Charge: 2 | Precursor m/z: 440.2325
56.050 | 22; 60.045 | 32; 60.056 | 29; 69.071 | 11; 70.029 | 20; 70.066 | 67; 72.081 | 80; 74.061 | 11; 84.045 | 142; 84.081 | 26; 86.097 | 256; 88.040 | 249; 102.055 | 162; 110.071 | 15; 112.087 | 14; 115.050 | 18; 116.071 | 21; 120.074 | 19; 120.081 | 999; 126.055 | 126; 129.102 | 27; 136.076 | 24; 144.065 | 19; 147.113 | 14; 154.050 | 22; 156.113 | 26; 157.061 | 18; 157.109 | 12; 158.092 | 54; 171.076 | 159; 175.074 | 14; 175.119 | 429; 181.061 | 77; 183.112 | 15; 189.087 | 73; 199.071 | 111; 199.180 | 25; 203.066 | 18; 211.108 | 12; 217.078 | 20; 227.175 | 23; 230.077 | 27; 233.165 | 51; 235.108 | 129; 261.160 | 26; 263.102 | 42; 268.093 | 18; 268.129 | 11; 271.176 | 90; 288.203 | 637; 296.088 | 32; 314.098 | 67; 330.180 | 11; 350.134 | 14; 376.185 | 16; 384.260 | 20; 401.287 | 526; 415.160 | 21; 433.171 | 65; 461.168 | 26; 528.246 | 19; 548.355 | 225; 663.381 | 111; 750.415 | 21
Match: ESDFILR
Confidence: 99%
PTMs: none; Elemental formula: C39H62N10O13; Monoisotopic mass: 878.4498 Da; Protein: GMP synthase [glutamine-hydrolyzing] (guaA, A0ABN9YSB5); Location: 414-420; Species: Fructobacillus tropaeoli; Residues the ladder does not order: none
Interpreted peaks: Imm-S = 60.045; Imm-E-H2O = 84.045; Imm-L/I = 86.097; Imm-D = 88.040; a1 = 102.055; Imm-R-NH3 = 112.087; Imm-F = 120.081; y1-H2O = 157.109; y1-NH3 = 158.092; y1 = 175.119; a2 = 189.087; b2-H2O = 199.071; internal IL-CO = 199.180; internal SD = 203.066; internal IL = 227.175; internal FI-CO = 233.165; internal DF-CO = 235.108; internal FI = 261.160; internal DF = 263.102; y2-NH3 = 271.176; y2 = 288.203; b3-H2O = 314.098; internal SDF = 350.134; internal DFI = 376.185; y3-NH3 = 384.260; y3 = 401.287; b4-H2O = 461.168; y4 = 548.355; y5 = 663.381; y6 = 750.415

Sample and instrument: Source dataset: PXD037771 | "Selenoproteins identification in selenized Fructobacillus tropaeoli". Sample from Fructobacillus tropaeoli. Conditions of this sample: strain: CRL 2034; material: cell-free extract; medium: MRSf; time: 24 h growth; extract: size-exclusion chromatography selenium peak fraction, trypsin digest. The protein sample was treated with trypsin for digestion. The peptide ions were fragmented by HCD; the mass spectrometer was Q Exactive HF.